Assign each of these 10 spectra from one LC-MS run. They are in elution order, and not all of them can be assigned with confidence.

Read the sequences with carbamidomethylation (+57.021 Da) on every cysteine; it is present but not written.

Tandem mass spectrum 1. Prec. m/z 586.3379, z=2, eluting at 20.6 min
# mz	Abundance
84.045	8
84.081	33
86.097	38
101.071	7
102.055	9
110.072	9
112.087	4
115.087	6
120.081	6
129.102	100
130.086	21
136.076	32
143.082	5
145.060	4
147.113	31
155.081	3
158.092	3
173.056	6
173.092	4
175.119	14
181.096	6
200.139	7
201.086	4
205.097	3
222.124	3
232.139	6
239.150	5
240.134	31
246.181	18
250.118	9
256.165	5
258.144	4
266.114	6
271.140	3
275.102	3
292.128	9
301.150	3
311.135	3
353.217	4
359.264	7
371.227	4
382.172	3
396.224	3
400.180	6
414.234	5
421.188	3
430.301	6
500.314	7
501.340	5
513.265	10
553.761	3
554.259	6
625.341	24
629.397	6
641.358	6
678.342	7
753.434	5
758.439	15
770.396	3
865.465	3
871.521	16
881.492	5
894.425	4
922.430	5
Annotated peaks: 147.113: y1+ +K, 246.181: y2+ +V, 359.264: y3+ +I, 430.301: y4+ +A, 501.340: y5+ +A, 629.397: y6+ +Q, 758.439: y7+ +E, 871.521: y8+ +L, 500.314: y9++ +K, 173.056: b1+ +(+43.01)-E, 301.150: b2+ +K, 414.234: b3+ +L, 129.102: y1-H2O+, 130.086: y1-NH3+, 396.224: b3-H2O+, 145.060: a1+, 256.165: AAI internal, 271.140: QAA internal, 353.217: KLE-H2O internal, 371.227: KLE internal, 400.180: EQAA internal, 84.045: imm. E-H2O, 84.081: imm. K-NH3, 86.097: imm. L/I, 101.071: imm. Q, 102.055: imm. E
Proposed peptides:
* (+43.01)-EKLEQAAIVK [0.99]

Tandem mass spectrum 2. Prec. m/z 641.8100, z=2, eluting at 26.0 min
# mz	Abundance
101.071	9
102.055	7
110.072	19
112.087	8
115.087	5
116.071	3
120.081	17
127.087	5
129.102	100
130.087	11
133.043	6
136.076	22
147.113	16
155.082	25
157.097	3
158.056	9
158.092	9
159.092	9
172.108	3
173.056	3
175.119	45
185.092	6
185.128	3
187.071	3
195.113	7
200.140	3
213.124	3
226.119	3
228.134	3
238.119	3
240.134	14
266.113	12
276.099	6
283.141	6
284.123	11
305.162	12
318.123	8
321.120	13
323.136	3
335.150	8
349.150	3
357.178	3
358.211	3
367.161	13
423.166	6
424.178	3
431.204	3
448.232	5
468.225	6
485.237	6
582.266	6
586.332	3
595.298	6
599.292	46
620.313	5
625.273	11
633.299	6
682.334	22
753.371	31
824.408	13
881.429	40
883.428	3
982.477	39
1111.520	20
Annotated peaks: 175.119: y1+ +R, 335.150: y2+ +C, 448.232: y3+ +L, 595.298: y4+ +F, 682.334: y5+ +S, 753.371: y6+ +A, 824.408: y7+ +A, 881.429: y8+ +G, 982.477: y9+ +T, 1111.520: y10+ +E, 172.108: b1+ +(+43.01)-K, 158.092: y1-NH3+, 318.123: y2-NH3+, 431.204: y3-NH3+, 283.141: b2-H2O+, 284.123: b2-NH3+, 633.299: precursor-NH3++, 102.055: imm. E, 112.087: imm. R-NH3, 120.081: imm. F, 133.043: imm. C(cam)
Proposed peptides:
* (+43.01)-KETGAASFLCR [0.90]

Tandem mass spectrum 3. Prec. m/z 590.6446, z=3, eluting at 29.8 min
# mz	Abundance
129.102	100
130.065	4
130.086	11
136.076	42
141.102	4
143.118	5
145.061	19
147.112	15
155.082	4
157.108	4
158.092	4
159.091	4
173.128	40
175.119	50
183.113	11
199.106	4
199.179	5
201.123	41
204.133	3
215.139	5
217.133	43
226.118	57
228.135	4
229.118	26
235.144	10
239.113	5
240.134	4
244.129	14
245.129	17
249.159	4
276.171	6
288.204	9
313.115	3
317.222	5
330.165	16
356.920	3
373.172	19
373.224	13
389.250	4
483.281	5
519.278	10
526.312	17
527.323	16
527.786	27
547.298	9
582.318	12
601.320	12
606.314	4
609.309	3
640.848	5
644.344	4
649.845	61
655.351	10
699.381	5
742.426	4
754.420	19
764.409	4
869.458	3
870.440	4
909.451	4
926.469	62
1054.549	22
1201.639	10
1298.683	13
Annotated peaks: 175.119: y1+ +R, 288.204: y2+ +I, 389.250: y3+ +T, 526.312: y4+ +H, 655.351: y5+ +E, 754.420: y6+ +V, 926.469: y8+ +GD, 527.786: y9++ +K, 1201.639: y10+ +F, 601.320: y10++, 1298.683: y11+ +P, 649.845: y11++, 699.381: y12++ +V, 145.061: b1+ +(+43.01)-T, 244.129: b2+ +V, 373.172: b3+ +E, 157.108: y1-H2O+, 158.092: y1-NH3+, 909.451: y8-NH3+, 519.278: y9-NH3++, 226.118: b2-H2O+, 201.123: VE-CO internal, 215.139: TI internal, 217.133: PF-CO internal, 229.118: VE internal, 239.113: HT internal, 245.129: PF internal, 276.171: FK internal, 373.224: PFK internal, 644.344: PFKGDV internal
Proposed peptides:
* (+43.01)-TVEVPFKGDVEHTIR [0.99]

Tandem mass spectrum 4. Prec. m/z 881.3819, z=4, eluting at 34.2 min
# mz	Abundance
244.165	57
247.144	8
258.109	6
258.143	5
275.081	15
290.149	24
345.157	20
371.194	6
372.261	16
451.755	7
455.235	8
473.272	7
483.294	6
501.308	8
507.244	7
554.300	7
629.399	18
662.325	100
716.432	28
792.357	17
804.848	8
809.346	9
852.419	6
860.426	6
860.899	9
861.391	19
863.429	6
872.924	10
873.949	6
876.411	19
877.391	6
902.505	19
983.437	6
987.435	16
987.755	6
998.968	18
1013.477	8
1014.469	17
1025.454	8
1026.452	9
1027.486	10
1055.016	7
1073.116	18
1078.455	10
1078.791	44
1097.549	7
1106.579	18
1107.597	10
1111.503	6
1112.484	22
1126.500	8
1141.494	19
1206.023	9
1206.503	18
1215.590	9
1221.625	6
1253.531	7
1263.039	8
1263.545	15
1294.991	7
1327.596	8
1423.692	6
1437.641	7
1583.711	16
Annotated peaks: 244.165: y2+ +PK, 372.261: y3+ +K, 501.308: y4+ +E, 629.399: y5+ +K, 716.432: y6+ +S, 902.505: y7+ +W, 451.755: y7++, 1106.579: y9+ +GF, 1221.625: y10+ +D, 1423.692: y12+ +SD, 1583.711: y13+ +C, 792.357: y13++, 860.899: y14++ +H, 1141.494: y19++, 1206.023: y20++ +E, 1078.455: y27+++, 1111.503: y28+++ +V, 290.149: b2+ +(+43.01)-FV, 483.294: y4-H2O+, 1253.531: y21-H2O++, 473.272: SKEK internal
Proposed peptides:
* (+43.01)-FVCNSGYKIEGDEEMHCSDDGFWSKEKPK [0.99]

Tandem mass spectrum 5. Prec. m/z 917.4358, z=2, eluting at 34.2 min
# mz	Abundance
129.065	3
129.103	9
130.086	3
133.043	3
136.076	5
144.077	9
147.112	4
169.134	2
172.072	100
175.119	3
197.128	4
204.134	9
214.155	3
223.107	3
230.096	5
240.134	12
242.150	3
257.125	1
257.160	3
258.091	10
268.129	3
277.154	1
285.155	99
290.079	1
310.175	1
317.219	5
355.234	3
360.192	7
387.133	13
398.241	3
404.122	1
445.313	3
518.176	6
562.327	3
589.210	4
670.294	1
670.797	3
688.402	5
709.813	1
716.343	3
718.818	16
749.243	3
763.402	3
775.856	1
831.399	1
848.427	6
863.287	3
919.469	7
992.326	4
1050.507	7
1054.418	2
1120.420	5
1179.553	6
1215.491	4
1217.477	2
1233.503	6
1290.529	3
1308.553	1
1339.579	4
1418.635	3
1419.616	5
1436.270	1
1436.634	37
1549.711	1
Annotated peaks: 147.112: y1+ +K, 204.134: y2+ +G, 317.219: y3+ +L, 445.313: y4+ +K, 688.402: y6+ +NE, 848.427: y7+ +C, 919.469: y8+ +A, 1050.507: y9+ +M, 1179.553: y10+ +E, 1339.579: y11+ +C, 670.294: y11++, 1436.634: y12+ +P, 718.818: y12++, 1549.711: y13+ +L, 172.072: b1+ +(+43.01)-Q, 285.155: b2+ +L, 398.241: b3+ +L, 129.103: y1-H2O+, 130.086: y1-NH3+, 831.399: y7-NH3+, 1419.616: y12-NH3+, 709.813: y12-H2O++, 268.129: b2-NH3+, 144.077: a1+, 257.160: a2+, 230.096: PC-CO internal, 258.091: PC internal, 290.079: CE internal, 387.133: PCE internal, 404.122: CNE internal, 518.176: PCEM internal, 589.210: PCEMA internal, 749.243: PCEMAC internal, 133.043: imm. C(cam)
Proposed peptides:
* (+43.01)-QLLPCEMACNEKLGK [0.99]

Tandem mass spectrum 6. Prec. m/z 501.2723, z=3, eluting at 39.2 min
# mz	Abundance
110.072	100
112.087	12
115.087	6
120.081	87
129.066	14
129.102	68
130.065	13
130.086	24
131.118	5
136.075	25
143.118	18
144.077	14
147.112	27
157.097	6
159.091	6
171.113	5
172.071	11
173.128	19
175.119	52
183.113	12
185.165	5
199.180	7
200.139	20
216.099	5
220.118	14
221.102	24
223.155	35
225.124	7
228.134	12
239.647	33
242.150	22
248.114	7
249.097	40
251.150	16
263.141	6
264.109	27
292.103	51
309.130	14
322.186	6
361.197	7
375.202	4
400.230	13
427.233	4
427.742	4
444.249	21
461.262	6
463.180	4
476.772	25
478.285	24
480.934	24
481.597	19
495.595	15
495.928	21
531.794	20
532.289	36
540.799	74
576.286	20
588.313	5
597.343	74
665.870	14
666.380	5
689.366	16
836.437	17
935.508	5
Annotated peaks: 175.119: y1+ +R, 322.186: y2+ +F, 478.285: y3+ +R, 239.647: y3++, 427.233: y6++ +FID, 476.772: y7++ +V, 540.799: y8++ +Q, 597.343: y9++ +I, 665.870: y10++ +H, 444.249: y10+++, 172.071: b1+ +(+43.01)-Q, 309.130: b2+ +H, 461.262: y3-NH3+, 576.286: y4-NH3+, 689.366: y5-NH3+, 836.437: y6-NH3+, 935.508: y7-NH3+, 531.794: y8-H2O++, 532.289: y8-NH3++, 292.103: b2-NH3+, 144.077: a1+, 495.595: precursor-NH3+++, 200.139: QV-CO internal, 223.155: HI-CO internal, 228.134: QV internal, 242.150: IQ internal, 251.150: HI internal, 375.202: QVF internal, 110.072: imm. H, 112.087: imm. R-NH3, 120.081: imm. F, 495.928: precursor-NH3+++ 13C
Proposed peptides:
* (+43.01)-QHIQVFIDRFR [0.99]

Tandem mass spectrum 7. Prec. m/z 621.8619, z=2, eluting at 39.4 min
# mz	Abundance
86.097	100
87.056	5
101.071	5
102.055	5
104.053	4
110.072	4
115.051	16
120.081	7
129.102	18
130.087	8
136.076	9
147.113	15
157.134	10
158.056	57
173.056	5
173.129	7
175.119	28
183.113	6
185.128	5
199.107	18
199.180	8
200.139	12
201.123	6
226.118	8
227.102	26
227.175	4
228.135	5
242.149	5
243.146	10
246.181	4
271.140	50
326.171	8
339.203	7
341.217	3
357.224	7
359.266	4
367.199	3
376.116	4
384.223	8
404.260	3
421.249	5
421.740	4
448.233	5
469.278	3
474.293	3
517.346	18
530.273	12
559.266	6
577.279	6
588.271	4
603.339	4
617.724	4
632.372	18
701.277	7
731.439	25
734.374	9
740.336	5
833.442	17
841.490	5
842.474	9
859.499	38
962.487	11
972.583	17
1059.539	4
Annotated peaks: 175.119: y1+ +R, 404.260: y3+ +TK, 517.346: y4+ +L, 632.372: y5+ +D, 731.439: y6+ +V, 859.499: y7+ +Q, 972.583: y8+ +L, 158.056: b1+ +(+43.01)-N, 271.140: b2+ +L, 384.223: b3+ +L, 841.490: y7-H2O+, 842.474: y7-NH3+, 421.249: y7-H2O++, 421.740: y7-NH3++, 367.199: b3-NH3+, 243.146: a2+, 199.180: LL-CO internal, 200.139: QV-CO internal, 227.175: LL internal, 228.135: QV internal, 242.149: LQ internal, 341.217: LQV internal, 86.097: imm. L/I, 87.056: imm. N, 101.071: imm. Q
Proposed peptides:
* (+43.01)-NLLQVDLTKR [0.99]
Further peaks fit a co-eluting peptide: LAPEVMEDLVK, charge 2, m/z 622.33; its peaks: 147.113: y1+, 185.128: b2+, 246.181: y2+, 359.266: y3+, 474.293: y4+, 603.339: y5+, 734.374: y6+, 833.442: y7+, 962.487: y8+, 1059.539: y9+

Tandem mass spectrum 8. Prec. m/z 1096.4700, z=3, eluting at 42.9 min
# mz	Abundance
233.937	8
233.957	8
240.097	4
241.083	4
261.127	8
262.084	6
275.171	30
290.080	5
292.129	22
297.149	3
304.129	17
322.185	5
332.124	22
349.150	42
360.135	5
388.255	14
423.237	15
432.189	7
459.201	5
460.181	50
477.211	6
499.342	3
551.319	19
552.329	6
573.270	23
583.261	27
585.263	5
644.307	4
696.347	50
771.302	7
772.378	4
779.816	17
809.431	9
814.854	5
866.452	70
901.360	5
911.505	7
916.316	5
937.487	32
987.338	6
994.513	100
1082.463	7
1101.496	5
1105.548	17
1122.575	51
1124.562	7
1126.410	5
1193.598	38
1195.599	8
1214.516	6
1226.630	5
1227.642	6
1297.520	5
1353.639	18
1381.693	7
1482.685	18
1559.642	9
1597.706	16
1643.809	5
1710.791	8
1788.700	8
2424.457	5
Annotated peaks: 322.185: y2+ +FR, 423.237: y3+ +T, 583.261: y4+ +C, 696.347: y5+ +L, 809.431: y6+ +I, 866.452: y7+ +G, 937.487: y8+ +A, 994.513: y9+ +G, 1122.575: y10+ +Q, 1193.598: y11+ +A, 1353.639: y12+ +C, 1482.685: y13+ +E, 1597.706: y14+ +D, 1710.791: y15+ +I, 349.150: b3+ +QGY, 477.211: b4+ +Q, 1105.548: y10-NH3+, 332.124: b3-NH3+, 459.201: b4-H2O+, 460.181: b4-NH3+, 573.270: b5-NH3+, 644.307: b6-NH3+, 1082.463: b10-NH3+, 779.816: b14-H2O++, 262.084: TC internal, 290.080: EC internal, 292.129: YQ internal, 360.135: CAQ internal
Proposed peptides:
* QGYQLAEDGHTCTDIDECAQGAGILCTFR via the M+1 peak [0.75]
* QGYQ(+0.98)LAEDGHTCTDIDECAQGAGILCTFR [0.10]
* Q(+0.98)GYQLAEDGHTCTDIDECAQGAGILCTFR [0.05]

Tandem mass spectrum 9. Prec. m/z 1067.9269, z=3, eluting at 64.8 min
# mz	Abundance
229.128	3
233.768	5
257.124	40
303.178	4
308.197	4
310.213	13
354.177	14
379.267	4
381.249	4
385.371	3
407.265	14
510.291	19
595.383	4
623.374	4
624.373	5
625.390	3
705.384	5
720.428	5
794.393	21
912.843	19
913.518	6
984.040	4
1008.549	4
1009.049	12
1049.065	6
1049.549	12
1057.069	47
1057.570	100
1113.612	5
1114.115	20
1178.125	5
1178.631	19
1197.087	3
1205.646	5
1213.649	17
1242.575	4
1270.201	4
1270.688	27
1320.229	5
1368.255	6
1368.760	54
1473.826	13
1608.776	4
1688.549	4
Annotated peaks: 794.393: y7+, 1008.549: y18++, 1057.069: y19++ +P, 1113.612: y20++ +L, 1178.125: y21++ +E, 1213.649: y22++ +A, 1270.201: y23++ +I, 1368.255: y25++ +PV, 257.124: b2+ +(+43.01)-NV, 354.177: b3+ +P, 229.128: a2+, 308.197: PLP internal, 310.213: VPL internal, 381.249: PVIA internal, 407.265: VPLP internal, 510.291: PVIAE internal, 623.374: PVIAEL internal, 1057.570: y19++ 13C
Proposed peptides:
* (+43.01)-NVPLPVIAELPPKVSVFVPPRDGFFGNPR [0.90]

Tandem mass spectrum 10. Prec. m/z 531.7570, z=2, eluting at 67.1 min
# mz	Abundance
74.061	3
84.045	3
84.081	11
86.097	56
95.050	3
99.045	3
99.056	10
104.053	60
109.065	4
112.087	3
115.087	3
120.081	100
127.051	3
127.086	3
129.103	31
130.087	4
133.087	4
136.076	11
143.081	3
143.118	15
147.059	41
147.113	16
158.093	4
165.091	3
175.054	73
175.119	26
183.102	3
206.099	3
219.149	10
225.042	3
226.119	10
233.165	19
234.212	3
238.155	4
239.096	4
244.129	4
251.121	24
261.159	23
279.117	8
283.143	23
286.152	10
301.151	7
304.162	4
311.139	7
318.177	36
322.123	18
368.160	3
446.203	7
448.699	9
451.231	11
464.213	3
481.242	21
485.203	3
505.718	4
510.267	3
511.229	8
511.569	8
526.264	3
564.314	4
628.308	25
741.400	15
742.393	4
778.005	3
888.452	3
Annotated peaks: 147.113: y1+ +K, 261.159: y2+ +N, 318.177: y3+ +G, 481.242: y4+ +Y, 628.308: y5+ +F, 741.400: y6+ +I, 888.452: y7+ +F, 175.054: b1+ +(+43.01)-M, 322.123: b2+ +F, 129.103: y1-H2O+, 130.087: y1-NH3+, 244.129: y2-NH3+, 301.151: y3-NH3+, 464.213: y4-NH3+, 147.059: a1+, 283.143: FY-CO internal, 311.139: FY internal, 368.160: FYG internal, 84.081: imm. K-NH3, 86.097: imm. L/I, 104.053: imm. M, 120.081: imm. F, 136.076: imm. Y
Proposed peptides:
* (+43.01)-MFIFYGNK [0.99]

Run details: Sample source (organism): Homo sapiens. Recorded for this sample: material: lung tissue; clinical group: lung squamous cell carcinoma tumor; method: label-free LC-MS/MS, Q Exactive, basic reversed-phase fractionation; fraction: bRPLC fraction 02. Enzyme: trypsin. How were the ions fragmented? By HCD.